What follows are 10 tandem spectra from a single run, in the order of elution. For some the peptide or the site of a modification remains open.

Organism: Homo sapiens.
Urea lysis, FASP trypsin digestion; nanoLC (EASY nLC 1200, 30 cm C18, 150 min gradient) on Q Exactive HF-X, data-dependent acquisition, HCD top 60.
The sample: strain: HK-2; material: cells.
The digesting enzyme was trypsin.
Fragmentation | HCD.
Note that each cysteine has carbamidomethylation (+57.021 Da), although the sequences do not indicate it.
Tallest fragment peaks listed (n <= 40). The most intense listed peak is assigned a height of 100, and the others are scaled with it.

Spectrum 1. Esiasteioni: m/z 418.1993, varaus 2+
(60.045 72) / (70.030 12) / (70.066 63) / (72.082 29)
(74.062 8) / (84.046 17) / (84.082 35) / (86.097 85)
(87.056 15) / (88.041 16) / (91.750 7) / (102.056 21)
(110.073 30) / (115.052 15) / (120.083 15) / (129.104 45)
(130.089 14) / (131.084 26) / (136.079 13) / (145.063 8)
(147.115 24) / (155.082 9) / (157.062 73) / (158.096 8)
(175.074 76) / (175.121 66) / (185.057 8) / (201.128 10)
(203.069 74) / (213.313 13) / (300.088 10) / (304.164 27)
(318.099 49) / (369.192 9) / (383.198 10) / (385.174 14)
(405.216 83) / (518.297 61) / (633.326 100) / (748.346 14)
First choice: SDDLTER (confident)
Peak identities: 175.12 -> y(1); 304.16 -> y(2); 405.22 -> y(3); 518.30 -> y(4); 633.33 -> y(5); 748.35 -> y(6); 203.07 -> b(2); 318.10 -> b(3); 158.10 -> y(1)-17; 185.06 -> b(2)-18; 300.09 -> b(3)-18; 60.05 -> a(1); 175.07 -> a(2); 74.06 -> immonium T; 84.05 -> immonium E-18; 86.10 -> immonium L/I; 88.04 -> immonium D; 102.06 -> immonium E

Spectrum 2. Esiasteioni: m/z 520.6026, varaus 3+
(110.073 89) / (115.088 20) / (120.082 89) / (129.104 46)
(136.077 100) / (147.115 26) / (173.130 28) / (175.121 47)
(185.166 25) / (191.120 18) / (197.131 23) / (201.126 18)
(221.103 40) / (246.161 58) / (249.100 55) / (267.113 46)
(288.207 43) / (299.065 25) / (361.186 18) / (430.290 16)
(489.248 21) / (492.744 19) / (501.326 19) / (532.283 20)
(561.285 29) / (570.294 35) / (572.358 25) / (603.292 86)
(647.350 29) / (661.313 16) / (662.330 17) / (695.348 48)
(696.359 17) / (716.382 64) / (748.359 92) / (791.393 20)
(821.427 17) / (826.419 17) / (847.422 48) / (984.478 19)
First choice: EHPVLHVSWNDAR (confident)
Peak identities: 175.12 -> y(1); 246.16 -> y(2); 361.19 -> y(3); 661.31 -> y(5); 748.36 -> y(6); 847.42 -> y(7); 984.48 -> y(8); 492.74 -> y(8)(2+); 647.35 -> y(11)(2+); 267.11 -> b(2); 249.10 -> b(2)-18; 110.07 -> immonium H

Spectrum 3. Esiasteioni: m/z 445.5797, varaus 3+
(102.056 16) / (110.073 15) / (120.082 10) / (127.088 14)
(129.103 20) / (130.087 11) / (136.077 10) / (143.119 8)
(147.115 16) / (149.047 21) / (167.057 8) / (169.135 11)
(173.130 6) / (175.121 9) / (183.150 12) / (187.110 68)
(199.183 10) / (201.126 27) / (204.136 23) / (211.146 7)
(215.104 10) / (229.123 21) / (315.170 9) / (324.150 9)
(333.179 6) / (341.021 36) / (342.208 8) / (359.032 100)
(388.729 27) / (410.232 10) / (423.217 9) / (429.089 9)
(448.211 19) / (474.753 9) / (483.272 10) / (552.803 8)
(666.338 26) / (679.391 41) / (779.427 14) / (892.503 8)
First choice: DVDILISGHTHK (fairly confident)
Peak identities: 147.12 -> y(1); 666.34 -> y(6); 779.43 -> y(7); 892.50 -> y(8); 215.10 -> b(2); 129.10 -> y(1)-18; 130.09 -> y(1)-17; 187.11 -> a(2); 342.21 -> internal DIL; 110.07 -> immonium H

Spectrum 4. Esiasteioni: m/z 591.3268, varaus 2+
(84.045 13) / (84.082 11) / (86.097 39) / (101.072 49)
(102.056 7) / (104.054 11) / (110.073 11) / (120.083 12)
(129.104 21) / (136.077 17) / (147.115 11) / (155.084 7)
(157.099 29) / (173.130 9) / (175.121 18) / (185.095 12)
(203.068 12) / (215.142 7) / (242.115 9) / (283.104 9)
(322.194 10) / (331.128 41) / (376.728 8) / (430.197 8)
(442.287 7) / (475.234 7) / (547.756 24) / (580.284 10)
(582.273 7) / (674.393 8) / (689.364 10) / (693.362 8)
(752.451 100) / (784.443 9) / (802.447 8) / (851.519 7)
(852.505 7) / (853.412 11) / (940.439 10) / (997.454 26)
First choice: SDQVPVGNIPR (leaning)
Peak identities: 175.12 -> y(1); 752.45 -> y(7); 376.73 -> y(7)(2+); 851.52 -> y(8); 203.07 -> b(2); 331.13 -> b(3); 430.20 -> b(4); 84.05 -> immonium Q-17; 86.10 -> immonium L/I; 101.07 -> immonium Q

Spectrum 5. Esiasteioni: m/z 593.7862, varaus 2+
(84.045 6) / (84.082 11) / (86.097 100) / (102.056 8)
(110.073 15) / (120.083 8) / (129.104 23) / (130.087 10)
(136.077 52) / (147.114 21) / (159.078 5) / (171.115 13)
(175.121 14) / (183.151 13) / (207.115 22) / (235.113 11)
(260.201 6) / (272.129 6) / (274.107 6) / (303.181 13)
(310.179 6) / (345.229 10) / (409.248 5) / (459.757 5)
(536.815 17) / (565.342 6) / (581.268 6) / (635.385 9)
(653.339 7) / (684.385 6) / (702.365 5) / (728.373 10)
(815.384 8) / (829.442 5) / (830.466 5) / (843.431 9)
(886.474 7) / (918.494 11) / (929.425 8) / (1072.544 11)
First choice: SGLNSFYDQR (fairly confident)
Peak identities: 175.12 -> y(1); 303.18 -> y(2); 815.38 -> y(6); 929.43 -> y(7); 171.12 -> internal GL; 207.12 -> internal SF-28; 235.11 -> internal SF; 84.05 -> immonium Q-17; 86.10 -> immonium L/I; 120.08 -> immonium F; 136.08 -> immonium Y

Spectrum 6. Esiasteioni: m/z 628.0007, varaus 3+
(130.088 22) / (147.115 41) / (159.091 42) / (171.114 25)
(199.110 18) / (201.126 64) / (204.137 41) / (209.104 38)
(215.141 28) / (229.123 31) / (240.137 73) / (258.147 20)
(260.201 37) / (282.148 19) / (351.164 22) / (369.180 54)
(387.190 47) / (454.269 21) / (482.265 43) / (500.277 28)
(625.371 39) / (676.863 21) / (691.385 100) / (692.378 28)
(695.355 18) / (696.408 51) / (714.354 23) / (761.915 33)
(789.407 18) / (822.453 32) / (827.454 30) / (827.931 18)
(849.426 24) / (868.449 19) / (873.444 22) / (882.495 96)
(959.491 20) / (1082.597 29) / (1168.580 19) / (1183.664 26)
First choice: DLMGLAIGTHGSNIQQAR (tentative)
Peak identities: 873.44 -> y(8); 1168.58 -> y(11); 676.86 -> y(13)(2+); 761.92 -> y(15)(2+); 229.12 -> b(2); 201.13 -> a(2)

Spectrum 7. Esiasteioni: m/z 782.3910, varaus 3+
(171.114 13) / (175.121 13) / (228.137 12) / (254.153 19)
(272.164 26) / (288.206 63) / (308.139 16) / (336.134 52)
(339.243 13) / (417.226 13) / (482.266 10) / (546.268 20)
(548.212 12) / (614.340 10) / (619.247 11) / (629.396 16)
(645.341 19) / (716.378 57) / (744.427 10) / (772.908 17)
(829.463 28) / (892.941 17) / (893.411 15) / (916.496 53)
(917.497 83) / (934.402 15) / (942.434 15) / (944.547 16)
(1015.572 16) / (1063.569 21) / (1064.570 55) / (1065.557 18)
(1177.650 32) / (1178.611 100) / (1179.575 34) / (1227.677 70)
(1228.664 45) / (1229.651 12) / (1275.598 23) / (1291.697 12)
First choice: IGAGYVGGPTCSVIAHMCPEIR (tentative)
Peak identities: 175.12 -> y(1); 288.21 -> y(2); 942.43 -> y(7); 171.11 -> b(2)

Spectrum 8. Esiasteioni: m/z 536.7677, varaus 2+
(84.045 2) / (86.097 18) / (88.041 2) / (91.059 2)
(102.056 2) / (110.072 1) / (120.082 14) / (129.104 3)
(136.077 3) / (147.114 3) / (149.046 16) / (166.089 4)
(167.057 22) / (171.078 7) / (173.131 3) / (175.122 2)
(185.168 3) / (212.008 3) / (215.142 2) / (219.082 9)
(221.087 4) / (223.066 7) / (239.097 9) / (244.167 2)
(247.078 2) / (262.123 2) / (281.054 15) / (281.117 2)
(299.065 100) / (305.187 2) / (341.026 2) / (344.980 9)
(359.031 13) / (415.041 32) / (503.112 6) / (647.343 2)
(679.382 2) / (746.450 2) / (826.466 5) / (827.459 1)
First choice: DMFNFLASK (doubtful)
Peak identities: 147.11 -> y(1); 305.19 -> y(3); 679.38 -> y(6); 247.08 -> b(2); 129.10 -> y(1)-18; 88.04 -> a(1); 219.08 -> a(2); 86.10 -> immonium L/I; 120.08 -> immonium F

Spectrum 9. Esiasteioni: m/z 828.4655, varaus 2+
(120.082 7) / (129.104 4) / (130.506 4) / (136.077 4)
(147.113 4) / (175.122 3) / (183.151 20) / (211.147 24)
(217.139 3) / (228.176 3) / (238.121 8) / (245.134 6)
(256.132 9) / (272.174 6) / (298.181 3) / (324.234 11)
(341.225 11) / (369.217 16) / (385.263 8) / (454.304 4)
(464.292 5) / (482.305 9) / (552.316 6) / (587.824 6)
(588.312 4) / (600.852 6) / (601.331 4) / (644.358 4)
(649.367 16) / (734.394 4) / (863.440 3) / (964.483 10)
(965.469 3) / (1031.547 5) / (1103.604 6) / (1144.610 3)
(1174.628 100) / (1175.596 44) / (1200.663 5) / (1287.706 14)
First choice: ASPILPITEFSDIPR (confident)
Peak identities: 175.12 -> y(1); 272.17 -> y(2); 385.26 -> y(3); 734.39 -> y(6); 863.44 -> y(7); 964.48 -> y(8); 1174.63 -> y(10); 587.82 -> y(10)(2+); 1287.71 -> y(11); 644.36 -> y(11)(2+); 256.13 -> b(3); 369.22 -> b(4); 482.31 -> b(5); 238.12 -> b(3)-18; 464.29 -> b(5)-18; 341.23 -> a(4); 183.15 -> internal PI-28; 211.15 -> internal PI; 298.18 -> internal SPI; 324.23 -> internal PIL; 588.31 -> internal PITEF; 120.08 -> immonium F

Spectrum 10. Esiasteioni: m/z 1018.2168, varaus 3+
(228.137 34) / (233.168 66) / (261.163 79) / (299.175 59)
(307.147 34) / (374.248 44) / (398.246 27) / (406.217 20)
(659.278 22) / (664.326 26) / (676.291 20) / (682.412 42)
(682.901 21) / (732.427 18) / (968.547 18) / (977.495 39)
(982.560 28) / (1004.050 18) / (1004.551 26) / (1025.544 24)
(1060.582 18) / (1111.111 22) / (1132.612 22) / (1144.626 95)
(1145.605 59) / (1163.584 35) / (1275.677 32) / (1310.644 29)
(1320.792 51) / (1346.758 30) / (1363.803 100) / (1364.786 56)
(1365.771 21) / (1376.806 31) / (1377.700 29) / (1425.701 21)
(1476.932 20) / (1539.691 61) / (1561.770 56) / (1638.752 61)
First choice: no reliable match